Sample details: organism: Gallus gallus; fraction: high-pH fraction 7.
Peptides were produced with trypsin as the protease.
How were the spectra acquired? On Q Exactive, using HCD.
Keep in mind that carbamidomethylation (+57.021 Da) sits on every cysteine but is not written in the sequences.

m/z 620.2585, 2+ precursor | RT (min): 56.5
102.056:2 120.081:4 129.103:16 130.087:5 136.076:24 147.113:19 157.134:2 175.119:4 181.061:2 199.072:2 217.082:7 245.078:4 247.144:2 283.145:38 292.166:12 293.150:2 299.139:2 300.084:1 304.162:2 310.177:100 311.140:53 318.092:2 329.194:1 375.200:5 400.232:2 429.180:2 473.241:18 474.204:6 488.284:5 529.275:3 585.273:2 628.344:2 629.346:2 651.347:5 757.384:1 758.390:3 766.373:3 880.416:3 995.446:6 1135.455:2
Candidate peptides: {"DEDNDYLAER": "very high"}
PTMs: none
Chemical formula: C50H74N14O23
Share of listed intensity explained: 18%
Cleavages seen: 8 of 9
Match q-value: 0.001
Protein match: TBC domain-containing protein kinase-like protein (TBCK, Q5F361)
Protein's organism: Gallus gallus
Precursor neutral mass: 1238.502 Da
Fragment matches: y1 (175.119), y2 (304.162), y3 (375.200), y4 (488.284), y5 (651.347), y6 (766.373), y7 (880.416), y8 (995.446), b2 (245.078), a2 (217.082), Imm-E (102.056), Imm-Y (136.076)